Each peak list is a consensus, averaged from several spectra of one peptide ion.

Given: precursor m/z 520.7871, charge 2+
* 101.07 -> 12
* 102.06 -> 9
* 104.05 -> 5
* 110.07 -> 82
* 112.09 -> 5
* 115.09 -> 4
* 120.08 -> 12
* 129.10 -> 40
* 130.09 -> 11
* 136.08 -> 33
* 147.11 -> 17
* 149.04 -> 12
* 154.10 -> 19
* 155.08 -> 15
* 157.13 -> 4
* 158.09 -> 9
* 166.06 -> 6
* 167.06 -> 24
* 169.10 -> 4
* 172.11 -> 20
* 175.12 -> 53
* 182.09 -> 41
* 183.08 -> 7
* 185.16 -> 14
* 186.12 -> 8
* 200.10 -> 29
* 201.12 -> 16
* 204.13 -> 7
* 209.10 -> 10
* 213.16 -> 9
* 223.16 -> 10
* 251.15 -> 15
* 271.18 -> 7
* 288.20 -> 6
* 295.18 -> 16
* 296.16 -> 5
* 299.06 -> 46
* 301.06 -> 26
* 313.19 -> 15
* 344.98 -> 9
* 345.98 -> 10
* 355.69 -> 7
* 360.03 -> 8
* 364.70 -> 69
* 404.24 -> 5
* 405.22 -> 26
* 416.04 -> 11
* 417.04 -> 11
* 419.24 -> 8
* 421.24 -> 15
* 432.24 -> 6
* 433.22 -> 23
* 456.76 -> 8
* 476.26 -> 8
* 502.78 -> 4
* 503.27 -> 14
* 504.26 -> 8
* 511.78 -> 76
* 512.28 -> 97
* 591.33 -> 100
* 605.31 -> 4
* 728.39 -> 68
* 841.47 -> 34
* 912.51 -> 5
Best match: QALHATMLR
Estimated confidence: very high
Modifications: none
Chemical formula: C44H77N15O12S
Backbone bonds with an ion: 7 of 8
Organism: Escherichia coli
Peak assignments: 101.07 [a(1)], 104.05 [imm M], 110.07 [imm H], 112.09 [imm R-NH3], 158.09 [y(1)-NH3], 172.11 [a(2)], 175.12 [y(1)], 182.09 [b(2)-H2O], 183.08 [b(2)-NH3], 200.10 [b(2)], 209.10 [int(HA)], 223.16 [int(LH-CO)], 251.15 [int(LH)], 271.18 [y(2)-NH3], 288.20 [y(2)], 295.18 [b(3)-H2O], 313.19 [b(3)], 355.69 [y(6)-H2O(2+)], 364.70 [y(6)(2+)], 419.24 [y(3)], 421.24 [y(7)(2+)], 432.24 [b(4)-H2O], 433.22 [b(4)-NH3], 456.76 [y(8)(2+)], 503.27 [b(5)-H2O], 504.26 [b(5)-NH3], 511.78 [parent-H2O(2+)], 512.28 [parent-NH3(2+)], 591.33 [y(5)], 605.31 [b(6)-NH3], 728.39 [y(6)], 841.47 [y(7)], 912.51 [y(8)]

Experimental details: The analysed material came from Escherichia coli. The fragments were produced by HCD.